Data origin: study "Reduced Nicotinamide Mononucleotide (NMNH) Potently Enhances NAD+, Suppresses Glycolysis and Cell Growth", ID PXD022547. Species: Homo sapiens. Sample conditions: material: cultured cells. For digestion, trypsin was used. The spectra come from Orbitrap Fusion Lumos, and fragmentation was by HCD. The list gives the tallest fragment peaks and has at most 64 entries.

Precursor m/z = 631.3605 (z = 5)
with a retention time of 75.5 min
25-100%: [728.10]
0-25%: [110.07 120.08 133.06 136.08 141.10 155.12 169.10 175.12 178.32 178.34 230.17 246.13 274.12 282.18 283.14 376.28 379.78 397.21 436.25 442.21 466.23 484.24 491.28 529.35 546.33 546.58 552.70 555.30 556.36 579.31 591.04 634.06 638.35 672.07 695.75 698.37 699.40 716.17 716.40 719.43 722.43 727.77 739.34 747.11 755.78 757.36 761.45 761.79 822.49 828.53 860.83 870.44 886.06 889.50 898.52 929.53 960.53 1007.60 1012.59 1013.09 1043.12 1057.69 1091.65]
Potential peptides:
  C(+57.02)IPALDSLTPANEDQK(+229.16)IGIEIIK(+229.16)R: 0.99
Formula: C133[13C]8H240N34[15N]2O42S | Theoretical neutral mass: 3151.7681 Da | Error: -0.6 ppm | Bonds covered: 14 of 23 | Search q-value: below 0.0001 | Source protein: 60 kDa heat shock protein, mitochondrial (HSPD1, P10809) | Neutral mass: 3151.766 Da
Peaks accounted for: 141.10 int(PA-CO); 169.10 int(PA); 175.12 y1+; 230.17 cleaved tag; 246.13 a2+; 274.12 b2+; 282.18 int(IPA); 283.14 int(PAN); 379.78 y4++; 397.21 int(PALD); 442.21 b4+; 484.24 int(PALDS); 529.35 y7++; 552.70 y10+++; 555.30 b5+; 591.04 y11+++; 634.06 y12+++; 672.07 y13+++; 695.75 y14+++; 728.10 y15+++; 739.34 b7-H2O+; 757.36 b7+; 761.79 y16+++; 870.44 b8+; 886.06 y11++; 1007.60 y13++; 1043.12 y14++; 1057.69 y7+; 1091.65 y15++